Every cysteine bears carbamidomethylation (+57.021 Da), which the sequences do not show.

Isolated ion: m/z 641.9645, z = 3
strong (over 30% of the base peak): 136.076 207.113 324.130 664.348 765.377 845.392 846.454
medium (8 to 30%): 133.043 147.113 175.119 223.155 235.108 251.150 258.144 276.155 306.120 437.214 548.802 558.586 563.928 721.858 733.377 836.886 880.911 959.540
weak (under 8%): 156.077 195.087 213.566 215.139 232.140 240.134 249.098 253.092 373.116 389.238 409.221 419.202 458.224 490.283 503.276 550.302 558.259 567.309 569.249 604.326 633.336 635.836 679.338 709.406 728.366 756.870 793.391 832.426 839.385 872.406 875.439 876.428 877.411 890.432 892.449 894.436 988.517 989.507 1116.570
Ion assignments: 175.12 (y1) | 503.28 (y8^2+) | 567.31 (y9^2+) | 635.84 (y10^2+) | 664.35 (y11^2+) | 721.86 (y12^2+) | 765.38 (y13^2+) | 845.39 (y14^2+) | 563.93 (y14^3+) | 880.91 (y15^2+) | 235.11 (b2) | 728.37 (y6-NH3) | 875.44 (y7-NH3) | 988.52 (y8-NH3) | 1116.57 (y9-NH3) | 756.87 (y13-NH3^2+) | 836.89 (y14-NH3^2+) | 207.11 (a2) | 195.09 (int. GH) | 133.04 (C(cam) immonium) | 136.08 (Y immonium)
Peptide call: YACSDGHQLFGEEVRR
Confidence: very strong
Other contenders: none close
PTMs: only the fixed ones
Calculated mass: 1922.8693 Da
Share of listed intensity explained: 52%
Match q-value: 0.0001
Source protein: Sushi, von Willebrand factor type A, EGF and pentraxin domain-containing protein 1 (DPMN_082572, A0A9D3Y9H7)
Protein positions: 1794-1809
Precursor neutral mass: 1922.872 Da
Order taken from the database: L9-R15

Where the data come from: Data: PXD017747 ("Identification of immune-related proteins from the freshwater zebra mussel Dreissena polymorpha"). The sample was taken from Dreissena polymorpha. Protease for the digest: trypsin. Acquired on Q Exactive HF.